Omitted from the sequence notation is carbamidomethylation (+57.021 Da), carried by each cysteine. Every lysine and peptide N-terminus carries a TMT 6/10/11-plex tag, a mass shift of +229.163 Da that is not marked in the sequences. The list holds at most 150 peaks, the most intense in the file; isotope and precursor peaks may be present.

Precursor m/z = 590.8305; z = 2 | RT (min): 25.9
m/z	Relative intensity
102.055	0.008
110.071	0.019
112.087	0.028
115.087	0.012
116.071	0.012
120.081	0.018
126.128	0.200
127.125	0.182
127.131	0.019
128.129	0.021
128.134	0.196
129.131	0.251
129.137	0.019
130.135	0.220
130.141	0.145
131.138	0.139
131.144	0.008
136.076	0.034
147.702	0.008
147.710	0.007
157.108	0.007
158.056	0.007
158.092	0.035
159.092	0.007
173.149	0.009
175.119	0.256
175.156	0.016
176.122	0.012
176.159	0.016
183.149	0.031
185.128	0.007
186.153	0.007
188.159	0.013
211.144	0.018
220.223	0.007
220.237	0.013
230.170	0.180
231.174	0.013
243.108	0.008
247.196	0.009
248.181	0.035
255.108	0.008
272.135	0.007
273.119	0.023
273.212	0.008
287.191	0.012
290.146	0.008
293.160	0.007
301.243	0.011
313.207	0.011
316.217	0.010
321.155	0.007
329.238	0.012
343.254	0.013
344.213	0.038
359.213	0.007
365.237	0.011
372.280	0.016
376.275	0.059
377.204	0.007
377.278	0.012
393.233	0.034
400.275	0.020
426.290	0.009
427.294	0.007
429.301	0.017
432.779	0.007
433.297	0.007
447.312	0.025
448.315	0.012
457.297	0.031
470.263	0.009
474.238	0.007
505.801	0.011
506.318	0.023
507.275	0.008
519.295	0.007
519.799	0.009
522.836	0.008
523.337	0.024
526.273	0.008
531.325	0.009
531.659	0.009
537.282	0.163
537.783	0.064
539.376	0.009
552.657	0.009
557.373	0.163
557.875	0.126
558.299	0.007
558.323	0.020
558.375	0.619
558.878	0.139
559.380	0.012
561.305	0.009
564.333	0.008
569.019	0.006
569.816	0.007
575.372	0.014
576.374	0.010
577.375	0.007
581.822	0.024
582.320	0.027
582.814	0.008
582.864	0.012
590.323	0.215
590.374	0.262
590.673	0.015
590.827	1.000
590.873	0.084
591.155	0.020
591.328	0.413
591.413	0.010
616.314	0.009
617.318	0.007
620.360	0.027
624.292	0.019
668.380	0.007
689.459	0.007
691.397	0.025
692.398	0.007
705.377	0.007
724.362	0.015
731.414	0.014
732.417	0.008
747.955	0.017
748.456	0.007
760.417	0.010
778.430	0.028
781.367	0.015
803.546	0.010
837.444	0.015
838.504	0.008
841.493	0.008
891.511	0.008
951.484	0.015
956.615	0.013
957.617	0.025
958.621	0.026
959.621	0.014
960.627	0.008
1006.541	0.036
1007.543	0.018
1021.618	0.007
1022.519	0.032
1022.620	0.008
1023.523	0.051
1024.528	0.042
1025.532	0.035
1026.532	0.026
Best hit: NLYASIDR - very high, 99%
Modifications: only the fixed ones
Precursor mass error: +1.2 ppm
Cleavages seen: 7 of 7
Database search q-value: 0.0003
Source protein: Tripartite tricarboxylate transporter substrate binding protein (DQK91_02530, A0A6P1ZLY3)
Species: Oceanidesulfovibrio marinus
Stretches of unproven order: none
Assigned peaks:
175.119 y1
290.146 y2
724.362 y6
837.444 y7
344.213 b1
457.297 b2
620.360 b3
691.397 b4
778.430 b5
891.511 b6
1006.541 b7
157.108 y1-H2O
158.092 y1-NH3
272.135 y2-H2O
273.119 y2-NH3
760.417 b5-H2O
316.217 a1
429.301 a2
581.822 prec-H2O++
582.320 prec-NH3++
590.827 prec++
112.087 R-NH3 immonium
136.076 Y immonium
230.170 cleaved tag
126.128 reporter ion
127.125 reporter ion
127.131 reporter ion
128.129 reporter ion
128.134 reporter ion
129.131 reporter ion
129.137 reporter ion
130.135 reporter ion
130.141 reporter ion
131.138 reporter ion
131.144 reporter ion
176.122 y1 13C
231.174 cleaved tag 13C
591.328 prec++ 13C
692.398 b4 13C
1007.543 b7 13C

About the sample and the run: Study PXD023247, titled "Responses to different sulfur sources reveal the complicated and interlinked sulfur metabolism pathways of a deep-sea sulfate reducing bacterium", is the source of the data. The analysed material came from Oceanidesulfovibrio marinus. Sample conditions: run type: fraction series; strain: CS1; material: cells. Digest: trypsin. The peptide ions were fragmented by HCD; the mass spectrometer was Q Exactive Plus.